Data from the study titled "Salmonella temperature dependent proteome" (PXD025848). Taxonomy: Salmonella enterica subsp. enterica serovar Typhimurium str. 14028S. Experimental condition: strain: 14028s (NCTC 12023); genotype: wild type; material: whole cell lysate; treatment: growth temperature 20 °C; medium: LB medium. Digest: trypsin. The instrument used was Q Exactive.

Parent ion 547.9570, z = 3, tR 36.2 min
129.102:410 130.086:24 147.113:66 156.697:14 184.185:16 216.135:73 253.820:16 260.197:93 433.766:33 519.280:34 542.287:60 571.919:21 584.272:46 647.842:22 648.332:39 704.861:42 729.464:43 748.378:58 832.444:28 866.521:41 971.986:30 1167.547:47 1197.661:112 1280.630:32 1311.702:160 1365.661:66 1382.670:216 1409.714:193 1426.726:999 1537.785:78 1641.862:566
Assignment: SKDNTTEHLRAELK (confidence 99%)
Chemical formula: C68H116N22O25; Monoisotopic mass: 1640.8482 Da; Precursor mass error: +0.6 ppm; Bond coverage: 7 of 13; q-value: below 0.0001; Precursor neutral mass: 1640.849 Da
Peak labels: 129.102 (y1-H2O), 130.086 (y1-NH3), 147.113 (y1), 216.135 (b2), 260.197 (y2), 433.766 (y7(2+)), 542.287 (precursor-NH3(3+)), 647.842 (y11-NH3(2+)), 704.861 (y12-H2O(2+)), 729.464 (y6), 748.378 (b13(2+)), 866.521 (y7), 1197.661 (y10), 1311.702 (y11), 1382.670 (b12), 1409.714 (y12-NH3), 1426.726 (y12), 1537.785 (y13-NH3), 1641.862 (precursor)